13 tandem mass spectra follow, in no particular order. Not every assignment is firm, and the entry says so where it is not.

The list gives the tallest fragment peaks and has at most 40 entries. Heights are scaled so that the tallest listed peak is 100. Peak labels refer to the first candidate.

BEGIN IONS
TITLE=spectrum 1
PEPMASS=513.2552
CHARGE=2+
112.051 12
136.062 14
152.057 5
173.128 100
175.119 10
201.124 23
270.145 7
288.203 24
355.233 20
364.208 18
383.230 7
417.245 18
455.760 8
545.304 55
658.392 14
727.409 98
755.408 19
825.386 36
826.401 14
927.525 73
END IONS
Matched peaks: 173.128: a2 | 727.409: y6-98 | 545.304: y4 | 825.386: y6 | 288.203: y2 | 201.124: b2 | 364.208: y6-98(2+) | 417.245: y3 | 658.392: y5 | 175.119: y1 | 383.230: b4-98 | 270.145: b3-98
Rank 1: SIS[Phospho]LQEIR (almost certain, 99%)

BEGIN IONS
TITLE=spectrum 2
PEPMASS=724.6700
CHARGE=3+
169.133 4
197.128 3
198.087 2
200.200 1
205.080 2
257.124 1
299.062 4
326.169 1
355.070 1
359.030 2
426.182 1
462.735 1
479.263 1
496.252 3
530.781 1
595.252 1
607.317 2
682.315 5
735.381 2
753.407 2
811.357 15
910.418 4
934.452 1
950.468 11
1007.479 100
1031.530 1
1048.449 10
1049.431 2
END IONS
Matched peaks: 1007.479: y9 | 811.357: y7 | 1048.449: b9-18 | 682.315: y6 | 169.133: int VP-28 | 910.418: y8 | 197.128: int VP | 496.252: y4 | 1049.431: b9-17 | 257.124: int QQ | 595.252: b5 | 326.169: int PVE
Rank 1: TS[Phospho]VNLQQQSVPVEGESYAR (about even, 55%) / T[Phospho]SVNLQQQSVPVEGESYAR (less likely, 30%)
The site of the modification is ambiguous.

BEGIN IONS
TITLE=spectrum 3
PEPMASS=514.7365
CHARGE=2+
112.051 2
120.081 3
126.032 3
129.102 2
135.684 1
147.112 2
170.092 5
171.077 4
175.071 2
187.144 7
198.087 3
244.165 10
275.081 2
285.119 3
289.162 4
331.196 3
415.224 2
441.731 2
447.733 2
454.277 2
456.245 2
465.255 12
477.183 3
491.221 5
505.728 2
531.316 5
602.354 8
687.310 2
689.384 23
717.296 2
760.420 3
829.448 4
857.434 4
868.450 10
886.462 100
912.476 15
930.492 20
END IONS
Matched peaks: 689.384: y7 | 244.165: y2 | 602.354: y6 | 531.316: y5 | 171.077: b2-98 | 829.448: y9-98 | 760.420: y8 | 331.196: y3 | 415.224: y9-98(2+) | 129.102: y1-18 | 505.728: precursor-18(2+) | 147.112: y1
Rank 1: TS[Phospho]ASASLSPK (highly likely, 90%) / T[Phospho]SASASLSPK (less likely, 5%)
The site of the modification is ambiguous.

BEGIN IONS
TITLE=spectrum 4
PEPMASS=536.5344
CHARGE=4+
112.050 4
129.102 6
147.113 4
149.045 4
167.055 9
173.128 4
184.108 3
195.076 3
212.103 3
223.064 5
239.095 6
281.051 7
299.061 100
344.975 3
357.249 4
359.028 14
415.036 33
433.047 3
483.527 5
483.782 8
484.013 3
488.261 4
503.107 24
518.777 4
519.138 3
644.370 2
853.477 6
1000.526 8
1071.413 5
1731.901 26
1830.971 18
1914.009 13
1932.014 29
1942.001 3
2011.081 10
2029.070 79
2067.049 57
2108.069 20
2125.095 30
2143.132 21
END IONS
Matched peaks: 2029.070: y18 | 1932.014: y17 | 1731.901: y15 | 1830.971: y16 | 1914.009: y17-18 | 853.477: y8 | 129.102: y1-18 | 357.249: y3 | 147.113: y1 | 212.103: b2 | 195.076: b2-17 | 184.108: a2
Rank 1: NPTVTKES[Phospho]PKKPAAQEPLK (more likely than not, 75%) / NPTVT[Phospho]KESPKKPAAQEPLK (less likely, 5%) / NPT[Phospho]VTKESPKKPAAQEPLK (less likely, 5%)
The site of the modification is ambiguous.

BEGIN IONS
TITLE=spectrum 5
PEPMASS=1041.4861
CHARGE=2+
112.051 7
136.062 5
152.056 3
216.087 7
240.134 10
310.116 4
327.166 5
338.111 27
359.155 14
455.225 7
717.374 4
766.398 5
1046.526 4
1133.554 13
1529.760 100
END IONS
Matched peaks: 1529.760: y14 | 338.111: b3 | 1133.554: y10 | 240.134: b3-98 | 455.225: b5-98 | 327.166: b4-98 | 1046.526: y9 | 310.116: a3 | 717.374: y6
Rank 1: S[Phospho]AVSQPADLSSLEAQIEEK (highly likely, 85%)

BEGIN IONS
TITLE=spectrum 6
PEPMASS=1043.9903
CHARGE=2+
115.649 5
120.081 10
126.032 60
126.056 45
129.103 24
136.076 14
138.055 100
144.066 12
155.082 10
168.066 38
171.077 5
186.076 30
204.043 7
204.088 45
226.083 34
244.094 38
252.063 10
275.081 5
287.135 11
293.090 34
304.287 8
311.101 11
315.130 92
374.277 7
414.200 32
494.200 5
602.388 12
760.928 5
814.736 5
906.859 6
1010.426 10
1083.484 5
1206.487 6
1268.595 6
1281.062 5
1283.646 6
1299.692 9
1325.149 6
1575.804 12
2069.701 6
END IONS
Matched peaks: 315.130: b3 | 244.094: b2 | 226.083: b2-18 | 414.200: b4 | 129.103: y1-18 | 1575.804: y14-98 | 602.388: y5 | 287.135: a3 | 120.081: Imm-F | 1299.692: y12-98 | 374.277: y3
Rank 1: [Acetyl]-SNAVEFNSLT[Phospho]ANDEVKVK (about even, 55%) / [Acetyl]-SNAVEFNS[Phospho]LTANDEVKVK (less likely, 30%)
The site of the modification is ambiguous.

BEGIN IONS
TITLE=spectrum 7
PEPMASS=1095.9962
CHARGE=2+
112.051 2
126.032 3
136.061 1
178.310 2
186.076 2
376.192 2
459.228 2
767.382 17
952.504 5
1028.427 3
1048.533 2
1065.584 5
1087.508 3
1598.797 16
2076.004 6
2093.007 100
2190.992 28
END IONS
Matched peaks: 2190.992: precursor | 767.382: y7 | 1598.797: y15 | 1065.584: y10 | 952.504: y9 | 1028.427: b11-98 | 376.192: y4
Rank 1: [Gln->pyro-Glu]-QGGTVS[Phospho]PSGYELGKPFFSGGR (more likely than not, 75%) / [Gln->pyro-Glu]-QGGT[Phospho]VSPSGYELGKPFFSGGR (less likely, 15%)
The site of the modification is ambiguous.

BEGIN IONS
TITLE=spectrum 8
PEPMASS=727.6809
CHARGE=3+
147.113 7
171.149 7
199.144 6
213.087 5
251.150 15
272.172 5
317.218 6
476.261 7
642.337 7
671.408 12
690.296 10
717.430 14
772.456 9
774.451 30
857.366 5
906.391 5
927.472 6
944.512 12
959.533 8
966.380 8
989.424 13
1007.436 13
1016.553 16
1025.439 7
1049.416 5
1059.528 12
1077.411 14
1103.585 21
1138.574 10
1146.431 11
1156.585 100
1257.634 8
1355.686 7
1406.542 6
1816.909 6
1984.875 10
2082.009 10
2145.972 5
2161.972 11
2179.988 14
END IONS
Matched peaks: 1156.585: y11 | 251.150: b2 | 1007.436: b9-18 | 671.408: y6 | 944.512: y9 | 1059.528: y10 | 1138.574: y11-18 | 772.456: y7 | 1257.634: y12 | 1025.439: b9 | 171.149: int VV-28 | 642.337: b6-98 | 147.113: y1 | 476.261: b4 | 927.472: b9-98 | 199.144: int VV | 906.391: b8-18 | 213.087: int PD
Rank 1: LHPQPS[Phospho]PSTPDGDTPTQVVK (almost certain, 98%)

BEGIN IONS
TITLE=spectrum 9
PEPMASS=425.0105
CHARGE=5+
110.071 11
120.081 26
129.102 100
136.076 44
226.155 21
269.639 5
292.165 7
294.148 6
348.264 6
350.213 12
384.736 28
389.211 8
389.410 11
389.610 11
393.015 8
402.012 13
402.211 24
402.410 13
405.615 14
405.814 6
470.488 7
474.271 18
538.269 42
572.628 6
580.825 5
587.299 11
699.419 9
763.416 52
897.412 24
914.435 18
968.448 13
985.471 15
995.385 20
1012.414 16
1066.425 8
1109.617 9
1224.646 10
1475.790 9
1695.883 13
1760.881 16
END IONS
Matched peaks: 129.102: y1-18 | 763.416: y6 | 136.076: Imm-Y | 538.269: y4 | 120.081: Imm-F | 226.155: int KP | 995.385: b8-17 | 474.271: y4-64 | 1012.414: b8 | 985.471: b9-98 | 110.071: Imm-H | 1224.646: y10 | 699.419: y6-64 | 1109.617: y9 | 1066.425: b9-17 | 292.165: b2 | 294.148: y2 | 269.639: y4(2+)
Rank 1: KYSTS[Phospho]HLDAFKPKPFM[Oxidation]K (less likely, 35%) / KYS[Phospho]TSHLDAFKPKPFM[Oxidation]K (less likely, 35%) / KYST[Phospho]SHLDAFKPKPFM[Oxidation]K (less likely, 15%)
The site of the modification is ambiguous.

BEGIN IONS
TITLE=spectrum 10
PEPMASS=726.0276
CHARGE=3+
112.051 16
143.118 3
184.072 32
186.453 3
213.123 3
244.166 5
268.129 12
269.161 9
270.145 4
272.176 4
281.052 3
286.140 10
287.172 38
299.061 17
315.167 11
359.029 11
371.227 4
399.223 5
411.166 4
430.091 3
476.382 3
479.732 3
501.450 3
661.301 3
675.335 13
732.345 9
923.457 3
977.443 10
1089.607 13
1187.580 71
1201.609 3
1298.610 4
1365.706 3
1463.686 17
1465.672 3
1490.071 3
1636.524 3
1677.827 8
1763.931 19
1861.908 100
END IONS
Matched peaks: 1861.908: y16 | 1187.580: y10 | 287.172: a4 | 184.072: b3-18 | 1763.931: y16-98 | 1463.686: y12 | 675.335: int PSTIFE | 1089.607: y10-98 | 268.129: int PST-18 | 315.167: b4 | 286.140: int PST | 977.443: y8 | 732.345: y12(2+) | 1677.827: y14 | 399.223: int LPST | 244.166: y2 | 1298.610: y11-18 | 411.166: y3 | 1365.706: y12-98 | 661.301: y5
Rank 1: GSGLPSTIFEPLSTQLHS[Phospho]PK (highly likely, 90%)

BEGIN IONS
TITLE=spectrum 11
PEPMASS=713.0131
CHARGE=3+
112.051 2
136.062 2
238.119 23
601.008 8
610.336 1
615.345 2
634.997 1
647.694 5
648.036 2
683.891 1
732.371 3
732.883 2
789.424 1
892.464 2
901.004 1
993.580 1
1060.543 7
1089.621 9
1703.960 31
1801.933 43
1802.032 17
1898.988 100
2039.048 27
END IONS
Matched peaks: 1898.988: y16 | 1801.933: y15 | 1703.960: y15-98 | 238.119: b3-98 | 732.371: y12(2+) | 615.345: y5 | 892.464: y15-18(2+) | 901.004: y16-98(2+)
Rank 1: S[Phospho]APPQLFARPLS[Phospho]PETPIR (about even, 55%)

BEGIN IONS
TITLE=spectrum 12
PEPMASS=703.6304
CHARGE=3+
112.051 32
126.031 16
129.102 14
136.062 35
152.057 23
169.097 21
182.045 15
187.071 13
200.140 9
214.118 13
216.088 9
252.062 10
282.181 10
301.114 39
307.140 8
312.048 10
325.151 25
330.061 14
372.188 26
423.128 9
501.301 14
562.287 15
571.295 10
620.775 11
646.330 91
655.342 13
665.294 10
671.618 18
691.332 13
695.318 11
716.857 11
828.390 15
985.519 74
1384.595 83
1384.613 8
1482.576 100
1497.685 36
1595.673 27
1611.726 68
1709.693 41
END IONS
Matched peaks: 1482.576: y13 | 1384.595: y13-98 | 1611.726: y15-98 | 1709.693: y15 | 301.114: b3 | 1497.685: y14-98 | 1595.673: y14 | 372.188: int NLGS | 562.287: y5 | 828.390: y7 | 129.102: y1-18 | 187.071: b2 | 691.332: y6 | 214.118: int NV | 620.775: y11-98(2+)
Rank 1: ADNVNLGSDS[Phospho]DIHEVDNSK (highly likely, 90%) / ADNVNLGS[Phospho]DSDIHEVDNSK (less likely, 5%)
The site of the modification is ambiguous.

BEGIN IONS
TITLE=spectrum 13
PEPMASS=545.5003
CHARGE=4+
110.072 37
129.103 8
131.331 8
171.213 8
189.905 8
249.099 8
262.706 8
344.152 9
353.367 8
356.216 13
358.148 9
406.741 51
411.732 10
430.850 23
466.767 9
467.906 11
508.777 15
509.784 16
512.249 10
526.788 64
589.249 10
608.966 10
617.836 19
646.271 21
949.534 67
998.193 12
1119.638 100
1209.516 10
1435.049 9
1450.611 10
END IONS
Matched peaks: 1119.638: y10 | 949.534: y8 | 406.741: y7(2+) | 110.072: Imm-H | 646.271: b6-98 | 617.836: y11(2+) | 356.216: y6(2+) | 589.249: b5-98 | 249.099: b2
Rank 1: [Gln->pyro-Glu]-QHRDS[Phospho]GSNDGLHTPSRPVR (more likely than not, 65%) / [Gln->pyro-Glu]-QHRDSGS[Phospho]NDGLHTPSRPVR (less likely, 20%)
The site of the modification is ambiguous.

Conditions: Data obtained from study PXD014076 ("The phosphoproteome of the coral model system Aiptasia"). The sample comes from Exaiptasia diaphana. Phosphoproteomics of the sea anemone Aiptasia comparing aposymbiotic (symbiont-free) and symbiotic anemones. Digestion of the proteins employed trypsin. Charge deconvolution was applied to those fragments whose charge was readable.